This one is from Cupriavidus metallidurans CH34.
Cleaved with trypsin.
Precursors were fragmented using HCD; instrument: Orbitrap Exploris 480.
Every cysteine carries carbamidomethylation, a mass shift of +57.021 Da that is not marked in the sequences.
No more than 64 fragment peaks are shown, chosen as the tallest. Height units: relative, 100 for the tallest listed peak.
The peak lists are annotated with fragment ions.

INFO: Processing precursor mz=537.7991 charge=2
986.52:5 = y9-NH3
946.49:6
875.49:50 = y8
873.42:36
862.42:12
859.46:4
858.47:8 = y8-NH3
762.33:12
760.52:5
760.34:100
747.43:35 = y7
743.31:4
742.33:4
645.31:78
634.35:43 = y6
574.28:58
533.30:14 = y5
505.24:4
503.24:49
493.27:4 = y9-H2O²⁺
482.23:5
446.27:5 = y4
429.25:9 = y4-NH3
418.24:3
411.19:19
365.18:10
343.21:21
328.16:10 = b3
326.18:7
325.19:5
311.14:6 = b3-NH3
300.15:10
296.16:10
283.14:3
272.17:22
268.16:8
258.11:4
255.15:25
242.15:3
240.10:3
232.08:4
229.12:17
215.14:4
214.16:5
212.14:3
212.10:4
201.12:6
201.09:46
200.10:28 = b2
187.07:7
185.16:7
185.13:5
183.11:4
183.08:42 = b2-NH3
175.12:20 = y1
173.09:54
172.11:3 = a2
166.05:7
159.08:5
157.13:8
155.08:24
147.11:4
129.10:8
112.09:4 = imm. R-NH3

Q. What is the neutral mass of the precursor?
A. 1073.584 Da = 2 × (m/z − 1.00728).

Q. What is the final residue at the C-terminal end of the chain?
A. That is arginine (R).

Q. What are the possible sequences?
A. AQQLTSSAIR
Estimated confidence: near certain, 99%
Also possible: nothing close
Apparently also in the isolation window: EALDAACAPR (2+, m/z 537.26): b2 201.09, y2 272.17, y3 343.21, y4 503.24, y5 574.28, y6 645.31, y7 760.34, y8 873.42